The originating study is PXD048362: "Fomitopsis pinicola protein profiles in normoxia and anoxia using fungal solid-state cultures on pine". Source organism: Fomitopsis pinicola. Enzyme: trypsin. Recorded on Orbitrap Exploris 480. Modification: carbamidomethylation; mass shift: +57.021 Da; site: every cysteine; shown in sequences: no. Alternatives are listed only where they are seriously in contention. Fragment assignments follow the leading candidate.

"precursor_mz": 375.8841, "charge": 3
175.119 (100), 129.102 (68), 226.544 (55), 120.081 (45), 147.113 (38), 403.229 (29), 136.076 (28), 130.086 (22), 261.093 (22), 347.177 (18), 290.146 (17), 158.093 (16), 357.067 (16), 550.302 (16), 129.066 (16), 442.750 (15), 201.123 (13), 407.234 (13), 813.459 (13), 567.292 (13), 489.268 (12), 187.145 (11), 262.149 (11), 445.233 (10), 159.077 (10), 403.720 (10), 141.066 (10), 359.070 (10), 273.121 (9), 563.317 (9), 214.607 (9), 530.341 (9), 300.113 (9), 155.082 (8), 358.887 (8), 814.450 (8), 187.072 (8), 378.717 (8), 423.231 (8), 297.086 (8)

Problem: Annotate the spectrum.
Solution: y1 +K 147.113, y4 +QVR 530.341, y6²⁺ +PE 378.717, y7 +G 813.459, y7²⁺ 407.234, y8²⁺ +A 442.750, y1-H2O 129.102, y1-NH3 130.086

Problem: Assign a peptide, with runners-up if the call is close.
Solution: LGAAGPEQVRK
Estimated confidence: almost certain, 99%

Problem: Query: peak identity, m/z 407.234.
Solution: Identity of m/z 407.234: y7²⁺ - the last 7 residues (GPEQVRK), charge 2+.